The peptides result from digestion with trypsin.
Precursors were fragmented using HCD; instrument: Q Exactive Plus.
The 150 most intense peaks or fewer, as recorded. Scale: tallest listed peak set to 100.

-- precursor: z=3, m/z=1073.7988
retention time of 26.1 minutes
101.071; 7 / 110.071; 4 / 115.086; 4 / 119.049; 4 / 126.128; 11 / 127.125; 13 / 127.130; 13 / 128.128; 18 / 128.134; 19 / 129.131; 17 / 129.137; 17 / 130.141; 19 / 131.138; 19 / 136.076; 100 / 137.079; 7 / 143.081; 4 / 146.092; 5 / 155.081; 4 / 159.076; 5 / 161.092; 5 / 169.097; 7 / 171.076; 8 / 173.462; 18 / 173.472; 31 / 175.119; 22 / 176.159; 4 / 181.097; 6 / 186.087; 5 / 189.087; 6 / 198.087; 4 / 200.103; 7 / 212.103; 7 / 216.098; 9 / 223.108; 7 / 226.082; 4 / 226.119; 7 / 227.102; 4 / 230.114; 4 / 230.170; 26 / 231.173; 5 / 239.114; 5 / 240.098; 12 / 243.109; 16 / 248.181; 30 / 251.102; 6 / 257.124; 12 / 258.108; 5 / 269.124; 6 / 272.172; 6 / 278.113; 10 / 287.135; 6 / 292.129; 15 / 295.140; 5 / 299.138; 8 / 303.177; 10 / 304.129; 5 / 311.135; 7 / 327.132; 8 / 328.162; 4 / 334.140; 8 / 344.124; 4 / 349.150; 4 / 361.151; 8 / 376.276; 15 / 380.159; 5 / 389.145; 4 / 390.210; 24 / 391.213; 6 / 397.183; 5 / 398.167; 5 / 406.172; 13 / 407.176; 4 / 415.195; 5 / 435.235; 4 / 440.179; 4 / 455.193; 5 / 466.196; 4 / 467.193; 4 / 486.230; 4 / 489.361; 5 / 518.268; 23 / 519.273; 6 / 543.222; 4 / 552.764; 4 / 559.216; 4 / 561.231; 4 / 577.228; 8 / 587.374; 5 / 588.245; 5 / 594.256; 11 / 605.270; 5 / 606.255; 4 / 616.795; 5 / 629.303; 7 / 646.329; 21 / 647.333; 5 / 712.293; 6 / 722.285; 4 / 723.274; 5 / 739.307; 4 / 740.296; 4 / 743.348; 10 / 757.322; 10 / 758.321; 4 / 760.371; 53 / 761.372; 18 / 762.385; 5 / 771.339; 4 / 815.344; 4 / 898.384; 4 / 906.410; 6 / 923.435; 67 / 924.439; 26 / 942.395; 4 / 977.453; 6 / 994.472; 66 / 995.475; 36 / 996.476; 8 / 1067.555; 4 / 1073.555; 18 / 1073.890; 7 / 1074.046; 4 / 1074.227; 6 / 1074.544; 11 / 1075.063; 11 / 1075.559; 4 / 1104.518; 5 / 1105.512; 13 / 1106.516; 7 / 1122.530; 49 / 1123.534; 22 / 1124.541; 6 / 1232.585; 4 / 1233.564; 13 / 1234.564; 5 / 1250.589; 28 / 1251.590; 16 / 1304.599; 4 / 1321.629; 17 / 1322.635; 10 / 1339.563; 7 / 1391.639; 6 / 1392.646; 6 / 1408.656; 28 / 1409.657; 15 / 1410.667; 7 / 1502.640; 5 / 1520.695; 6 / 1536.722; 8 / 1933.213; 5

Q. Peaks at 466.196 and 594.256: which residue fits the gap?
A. The gap amounts to 128.060; the matching residue is glutamine (Q) at residue mass 128.059.

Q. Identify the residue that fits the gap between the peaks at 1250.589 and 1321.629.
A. The separation is 71.040, consistent with alanine (A) at residue mass 71.037.

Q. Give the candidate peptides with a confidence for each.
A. TSYNQYGQGEAASYYQSAQQAYNQQSQR (0.99)

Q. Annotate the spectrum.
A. 101.071 [imm(Q)]; 115.086 [internal AA-CO]; 126.128 [reporter]; 127.125 [reporter]; 127.130 [reporter]; 128.128 [reporter]; 128.134 [reporter]; 129.131 [reporter]; 129.137 [reporter]; 130.141 [reporter]; 131.138 [reporter]; 136.076 [imm(Y)]; 137.079 [imm(Y) isotope]; 143.081 [internal AA]; 159.076 [internal AS]; 161.092 [a2]; 171.076 [b2-H2O]; 175.119 [y1]; 186.087 [internal GQ]; 189.087 [b2]; 198.087 [internal QS-H2O]; 200.103 [internal AQ]; 212.103 [internal AAS-H2O]; 216.098 [internal QS]; 223.108 [internal SY-CO]; 230.114 [internal AAS]; 240.098 [internal GEA-H2O]; 243.109 [internal NQ]; 251.102 [internal SY]; 257.124 [internal QQ]; 258.108 [internal GEA]; 269.124 [internal QSA-H2O]; 278.113 [internal YN]; 287.135 [internal QSA]; 292.129 [internal QY]; 299.138 [internal YY-CO]; 303.177 [y2]; 327.132 [internal YY]; 328.162 [internal AQQ]; 334.140 [b3-H2O]; 349.150 [internal QYG]; 390.210 [y3]; 391.213 [y3 isotope]; 406.172 [internal YNQ]; 407.176 [internal YNQ isotope]; 415.195 [internal QSAQ]; 455.193 [internal YYQ]; 466.196 [b4]; 518.268 [y4]; 519.273 [y4 isotope]; 552.764 [y9-H2O++]; 577.228 [b5-NH3]; 594.256 [b5]; 616.795 [y10-H2O++]; 629.303 [y5-NH3]; 646.329 [y5]; 647.333 [y5 isotope]; 739.307 [b6-H2O]; 740.296 [b6-NH3]; 743.348 [y6-NH3]; 757.322 [b6]; 758.321 [b6 isotope]; 760.371 [y6]; 761.372 [y6 isotope]; 906.410 [y7-NH3]; 923.435 [y7]; 924.439 [y7 isotope]; 942.395 [b8]; 977.453 [y8-NH3]; 994.472 [y8]; 995.475 [y8 isotope]; 996.476 [y8 2nd isotope]; 1104.518 [y9-H2O]; 1105.512 [y9-NH3]; 1106.516 [y9-NH3 isotope]; 1122.530 [y9]; 1123.534 [y9 isotope]; 1124.541 [y9 2nd isotope]; 1232.585 [y10-H2O]; 1233.564 [y10-NH3]; 1234.564 [y10-NH3 isotope]; 1250.589 [y10]; 1251.590 [y10 isotope]; 1304.599 [y11-NH3]; 1321.629 [y11]; 1322.635 [y11 isotope]; 1339.563 [b13-H2O]; 1391.639 [y12-NH3]; 1392.646 [y12-NH3 isotope]; 1408.656 [y12]; 1409.657 [y12 isotope]; 1410.667 [y12 2nd isotope]; 1536.722 [y13]

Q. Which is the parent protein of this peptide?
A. LysM domain-containing protein (CTHT_0025200, G0S5W8, Chaetomium thermophilum), residues 2 to 29.